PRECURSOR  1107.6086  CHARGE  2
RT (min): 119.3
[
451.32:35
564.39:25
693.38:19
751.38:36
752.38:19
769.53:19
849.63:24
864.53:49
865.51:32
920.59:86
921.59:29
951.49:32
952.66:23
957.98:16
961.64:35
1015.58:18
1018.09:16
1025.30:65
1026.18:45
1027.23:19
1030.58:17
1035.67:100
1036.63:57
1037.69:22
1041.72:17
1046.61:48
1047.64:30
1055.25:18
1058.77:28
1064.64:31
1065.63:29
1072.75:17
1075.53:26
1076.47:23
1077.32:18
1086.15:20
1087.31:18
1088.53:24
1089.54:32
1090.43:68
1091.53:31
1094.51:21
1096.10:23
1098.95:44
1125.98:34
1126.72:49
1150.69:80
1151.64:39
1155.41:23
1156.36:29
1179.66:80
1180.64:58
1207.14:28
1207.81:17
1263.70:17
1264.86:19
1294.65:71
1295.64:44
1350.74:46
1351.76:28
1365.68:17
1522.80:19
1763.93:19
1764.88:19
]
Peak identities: y1+ +K(+304.21) (451.32), y2+ +L (564.39), y3+ +E (693.38), y5+ +GV (849.63), y6+ +A (920.59), y7+ +D (1035.67), y8+ +N(+0.98) (1150.69), y9+ +L (1263.70), y10+ +S (1350.74), b4+ (751.38), b5+ +I (864.53), b6+ +S (951.49), b7+ +L (1064.64), b8+ +N(+0.98) (1179.66), b9+ +D (1294.65), b10+ +A (1365.68), b14+ (1763.93), b7-H2O+ (1046.61), precursor-H2O++ (1098.95), b4+ iso1 (752.38), b5+ iso1 (865.51), y6+ iso1 (921.59), b6+ iso1 (952.66), y7+ iso1 (1036.63), b7-H2O+ iso1 (1047.64), y8+ iso1 (1151.64), b8+ iso1 (1180.64), b9+ iso1 (1295.64), y10+ iso1 (1351.76), b14+ iso1 (1764.88)
Match: (+304.21)-TSEEISLN(+0.98)DAGVELK(+304.21)
Est. probability: 0.99
Modified residues: a TMTpro tag on the N-terminus, deamidation on N8 and a TMTpro tag on K15; Precursor mass error: +4.6 ppm; Bond coverage: 10 of 14; From protein: Golgin subfamily B member 1 (GOLGB1, Q14789); Protein positions: 648-662; Observed mass: 2213.203 Da; Order taken from the database: T1-E4, G11-V12

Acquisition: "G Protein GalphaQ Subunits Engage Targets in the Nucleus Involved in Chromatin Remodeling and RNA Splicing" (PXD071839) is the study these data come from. The sample under study is from Homo sapiens. Proteins were digested with trypsin. These are CID spectra acquired on Orbitrap Fusion. Fragment masses are of low resolution, good to about 0.5 m/z.